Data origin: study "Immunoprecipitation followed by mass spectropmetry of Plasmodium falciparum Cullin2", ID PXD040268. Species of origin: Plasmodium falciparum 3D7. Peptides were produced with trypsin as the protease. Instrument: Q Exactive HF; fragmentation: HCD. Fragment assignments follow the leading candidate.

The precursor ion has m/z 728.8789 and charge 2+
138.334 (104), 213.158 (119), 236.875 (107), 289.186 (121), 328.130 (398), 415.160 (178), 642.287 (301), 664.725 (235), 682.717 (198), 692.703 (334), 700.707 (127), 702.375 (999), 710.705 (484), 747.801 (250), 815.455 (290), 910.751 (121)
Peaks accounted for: 289.186: y3 +AAK, 702.375: y8, 815.455: y9 +I, 328.130: b3 +C[Pyro-carbamidomethyl]AL, 415.160: b4 +S, 642.287: b6 +NI
Leading candidate: C[Pyro-carbamidomethyl]ALSNIIPASTGAAK [40%]